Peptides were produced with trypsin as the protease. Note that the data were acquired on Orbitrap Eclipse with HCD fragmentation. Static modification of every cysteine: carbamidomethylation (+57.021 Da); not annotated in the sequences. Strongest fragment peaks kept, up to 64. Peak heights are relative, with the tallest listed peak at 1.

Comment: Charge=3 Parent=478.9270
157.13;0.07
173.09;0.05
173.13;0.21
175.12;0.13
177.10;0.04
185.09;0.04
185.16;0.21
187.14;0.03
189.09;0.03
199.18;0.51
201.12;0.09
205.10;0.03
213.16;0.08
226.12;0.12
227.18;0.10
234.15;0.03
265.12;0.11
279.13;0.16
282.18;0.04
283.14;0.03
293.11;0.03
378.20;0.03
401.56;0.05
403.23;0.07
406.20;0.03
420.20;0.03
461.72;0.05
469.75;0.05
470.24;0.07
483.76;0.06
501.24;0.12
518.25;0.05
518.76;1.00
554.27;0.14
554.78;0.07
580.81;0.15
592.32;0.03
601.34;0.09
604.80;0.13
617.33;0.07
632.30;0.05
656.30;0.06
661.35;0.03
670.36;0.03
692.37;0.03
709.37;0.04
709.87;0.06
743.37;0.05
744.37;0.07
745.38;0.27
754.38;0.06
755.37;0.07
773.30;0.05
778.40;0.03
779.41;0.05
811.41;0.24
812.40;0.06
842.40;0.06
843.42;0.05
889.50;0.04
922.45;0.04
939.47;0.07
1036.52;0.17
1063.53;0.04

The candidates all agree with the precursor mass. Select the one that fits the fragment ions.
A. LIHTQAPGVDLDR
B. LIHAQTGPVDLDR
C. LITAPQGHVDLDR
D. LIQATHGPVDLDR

Option C, LITAPQGHVDLDR.

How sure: very strong
Peak labels: 175.12 y1, 403.23 y3, 518.25 y4, 617.33 y5, 754.38 y6, 811.41 y7, 406.20 y7^2, 939.47 y8, 470.24 y8^2, 1036.52 y9, 518.76 y9^2, 554.27 y10^2, 604.80 y11^2, 661.35 y12^2, 227.18 b2, 501.24 y4-NH3, 922.45 y8-NH3, 461.72 y8-NH3^2, 199.18 a2, 173.09 int(TA), 226.12 int(PQ), 283.14 int(PQG), 420.20 int(PQGH)